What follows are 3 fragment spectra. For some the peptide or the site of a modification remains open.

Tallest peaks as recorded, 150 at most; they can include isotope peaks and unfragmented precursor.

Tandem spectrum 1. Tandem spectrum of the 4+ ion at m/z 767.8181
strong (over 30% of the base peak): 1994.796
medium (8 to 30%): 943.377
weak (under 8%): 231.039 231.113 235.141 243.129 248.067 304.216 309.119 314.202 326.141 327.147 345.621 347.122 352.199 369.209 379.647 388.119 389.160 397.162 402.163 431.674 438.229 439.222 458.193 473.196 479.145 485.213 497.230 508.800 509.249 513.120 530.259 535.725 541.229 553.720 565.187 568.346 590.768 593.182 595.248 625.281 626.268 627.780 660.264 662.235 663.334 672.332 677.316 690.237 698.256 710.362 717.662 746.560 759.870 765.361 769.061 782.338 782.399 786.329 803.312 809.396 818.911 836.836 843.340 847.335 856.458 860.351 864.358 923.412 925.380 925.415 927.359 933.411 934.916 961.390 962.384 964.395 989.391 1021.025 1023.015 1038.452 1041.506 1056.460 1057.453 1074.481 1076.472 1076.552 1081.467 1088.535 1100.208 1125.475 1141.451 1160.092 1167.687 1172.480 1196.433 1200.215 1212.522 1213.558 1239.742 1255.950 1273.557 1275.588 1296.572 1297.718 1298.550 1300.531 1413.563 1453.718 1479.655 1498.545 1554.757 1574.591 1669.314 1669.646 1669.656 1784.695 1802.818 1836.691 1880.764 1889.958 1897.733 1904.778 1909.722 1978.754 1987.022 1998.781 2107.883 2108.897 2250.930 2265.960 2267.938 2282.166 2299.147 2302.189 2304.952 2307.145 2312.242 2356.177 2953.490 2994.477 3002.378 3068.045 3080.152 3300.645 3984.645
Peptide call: SC[Carbamidomethyl]AC[Carbamidomethyl]NPLGTIPGGNPC[Carbamidomethyl]DSETGHC[Carbamidomethyl]YC[Carbamidomethyl]KR
Certainty: 0.90
Matched intensity: 64%
Species: Homo sapiens
Measured neutral mass: 3067.243 Da
Residues the ladder does not order: S1-C2, A3-C4, P15-E19, T20-G21, C23-R27
Peak identities: y_5+ 786.33, y_6+ 923.41, y_8+ 1081.47, y_8++ 541.23, y_13+ 1669.66, y_14+++ 595.25, y_16+ 1897.73, y_17+ 1994.80, y_18+ 2107.88, y_20+ 2265.96, b_2+ 248.07, b_4+ 479.15, b_5+ 593.18, b_6+ 690.24, b_7+ 803.31, b_8+ 860.35, b_9+ 961.39, b_10+ 1074.48, y_17-NH3++ 989.39, b_9-H2O+ 943.38, b_10-H2O+ 1056.46, b_15-NH3+ 1479.66, a_5+ 565.19, y_18+ 13C 2108.90

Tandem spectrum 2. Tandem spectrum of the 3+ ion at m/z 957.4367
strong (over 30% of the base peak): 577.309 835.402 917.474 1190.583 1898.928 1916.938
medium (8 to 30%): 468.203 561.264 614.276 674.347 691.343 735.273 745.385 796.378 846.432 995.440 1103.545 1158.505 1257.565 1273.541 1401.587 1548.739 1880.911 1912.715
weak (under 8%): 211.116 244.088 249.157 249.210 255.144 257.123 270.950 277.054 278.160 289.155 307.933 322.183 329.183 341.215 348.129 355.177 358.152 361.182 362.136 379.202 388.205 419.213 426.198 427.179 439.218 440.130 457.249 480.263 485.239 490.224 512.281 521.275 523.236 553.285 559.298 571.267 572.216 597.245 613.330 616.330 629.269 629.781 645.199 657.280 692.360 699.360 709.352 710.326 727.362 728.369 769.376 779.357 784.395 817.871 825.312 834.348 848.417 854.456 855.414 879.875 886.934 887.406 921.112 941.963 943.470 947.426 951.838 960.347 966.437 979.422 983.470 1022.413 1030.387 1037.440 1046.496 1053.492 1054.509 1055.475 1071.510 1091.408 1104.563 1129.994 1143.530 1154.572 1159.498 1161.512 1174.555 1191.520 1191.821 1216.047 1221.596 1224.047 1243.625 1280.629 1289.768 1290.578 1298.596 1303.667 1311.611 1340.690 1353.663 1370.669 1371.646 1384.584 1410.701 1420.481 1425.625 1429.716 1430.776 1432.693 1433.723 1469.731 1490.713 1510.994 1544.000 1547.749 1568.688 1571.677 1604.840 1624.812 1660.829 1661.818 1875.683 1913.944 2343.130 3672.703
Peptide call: YLFPGEC[Carbamidomethyl]QYVLVQDYC[Carbamidomethyl]GSNPGTFR
Certainty: 0.90
Matched intensity: 21%
Species: Homo sapiens
Measured neutral mass: 2869.288 Da
Residues the ladder does not order: Y1-F3, G5-Q8, D14-C16, G17-S18, G21-T22, F23-R24
Peak identities: y_2+ 322.18, y_4+ 480.26, y_5+ 577.31, y_5++ 289.16, y_6+ 691.34, y_8+ 835.40, y_11+ 1273.54, y_12+ 1401.59, y_21++ 1224.05, b_4+ 521.28, b_8+ 995.44, b_9+ 1158.51, b_10+ 1257.57, b_11+ 1370.67, b_12+ 1469.73, y_5-H2O+ 559.30, y_12-NH3+ 1384.58, a_2+ 249.16, internal PGEC[Carbamidomethyl]Q 572.22

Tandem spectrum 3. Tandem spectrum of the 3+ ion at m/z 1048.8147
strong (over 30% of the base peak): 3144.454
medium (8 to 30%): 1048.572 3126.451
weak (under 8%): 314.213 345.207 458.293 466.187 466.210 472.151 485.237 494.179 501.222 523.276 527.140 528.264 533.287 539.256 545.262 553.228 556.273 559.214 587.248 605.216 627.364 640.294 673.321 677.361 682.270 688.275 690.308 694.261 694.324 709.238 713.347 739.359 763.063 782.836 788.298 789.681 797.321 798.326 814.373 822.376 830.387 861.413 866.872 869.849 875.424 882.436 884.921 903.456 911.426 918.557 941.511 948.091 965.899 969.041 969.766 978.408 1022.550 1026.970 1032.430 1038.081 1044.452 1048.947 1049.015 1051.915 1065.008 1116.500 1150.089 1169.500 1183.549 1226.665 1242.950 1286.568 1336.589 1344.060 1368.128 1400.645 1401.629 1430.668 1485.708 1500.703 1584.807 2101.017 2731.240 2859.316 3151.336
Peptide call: DAVQNC[Carbamidomethyl]C[Carbamidomethyl]GISKTEEREIQC[Carbamidomethyl]SGYTLPTK
Certainty: 0.60
Measured neutral mass: 3143.422 Da
Peak identities: y_3+ 345.21, y_4+ 458.29, y_23+ 2731.24, y_24+ 2859.32, b_6+ 688.28, b_23++ 1344.06, b_24++ 1400.65, prec+ 3144.45

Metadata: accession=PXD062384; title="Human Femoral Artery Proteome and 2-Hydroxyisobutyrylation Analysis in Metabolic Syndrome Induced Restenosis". Material from Homo sapiens was analysed. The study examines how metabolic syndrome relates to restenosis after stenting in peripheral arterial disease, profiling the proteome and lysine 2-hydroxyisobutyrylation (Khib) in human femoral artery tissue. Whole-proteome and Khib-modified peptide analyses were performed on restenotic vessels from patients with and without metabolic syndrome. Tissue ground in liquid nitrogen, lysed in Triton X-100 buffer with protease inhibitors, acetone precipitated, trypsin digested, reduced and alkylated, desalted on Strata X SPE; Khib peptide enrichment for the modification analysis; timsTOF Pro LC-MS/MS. The protease used was trypsin. Source instrument: timsTOF Pro. These are deconvoluted peaks, so an ion of higher charge, the precursor included, can appear at its 1+ m/z.